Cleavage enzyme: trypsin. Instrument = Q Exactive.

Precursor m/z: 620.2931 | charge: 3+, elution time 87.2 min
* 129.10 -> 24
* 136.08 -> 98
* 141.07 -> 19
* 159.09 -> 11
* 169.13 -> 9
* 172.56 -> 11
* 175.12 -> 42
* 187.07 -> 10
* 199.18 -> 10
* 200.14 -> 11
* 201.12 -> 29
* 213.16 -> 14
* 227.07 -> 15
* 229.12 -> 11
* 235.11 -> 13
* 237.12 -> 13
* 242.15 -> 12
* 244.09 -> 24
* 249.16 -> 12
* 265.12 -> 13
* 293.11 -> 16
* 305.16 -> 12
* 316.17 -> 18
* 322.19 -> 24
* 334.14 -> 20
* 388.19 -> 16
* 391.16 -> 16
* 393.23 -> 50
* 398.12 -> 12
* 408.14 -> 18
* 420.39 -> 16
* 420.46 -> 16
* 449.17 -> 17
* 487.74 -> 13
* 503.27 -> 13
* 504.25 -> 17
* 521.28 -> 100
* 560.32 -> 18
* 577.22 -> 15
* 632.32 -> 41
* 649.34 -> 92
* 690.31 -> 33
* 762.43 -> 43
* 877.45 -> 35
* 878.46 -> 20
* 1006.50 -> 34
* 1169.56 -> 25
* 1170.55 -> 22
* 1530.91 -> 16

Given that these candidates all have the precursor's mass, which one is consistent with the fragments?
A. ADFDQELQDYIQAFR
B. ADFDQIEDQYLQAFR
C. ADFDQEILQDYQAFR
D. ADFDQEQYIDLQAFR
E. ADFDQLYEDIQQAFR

Best fit: E
Ion types: b and y; matched: 8 for A, 10 for B, 8 for C, 8 for D and 14 for E.

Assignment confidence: 99%
Annotated peaks:
136.08	Y immonium
175.12	y1
187.07	b2
201.12	internal-DI-CO
229.12	internal-DI
242.15	internal-QL
244.09	internal-DQ
265.12	internal-YE-CO
293.11	internal-YE
305.16	y2-NH3
322.19	y2
334.14	b3
391.16	internal-FDQ
393.23	y3
408.14	internal-YED
449.17	b4
503.27	y4-H2O
504.25	y4-NH3
521.28	y4
577.22	b5
632.32	y5-NH3
649.34	y5
690.31	b6
762.43	y6
877.45	y7
1006.50	y8
1169.56	y9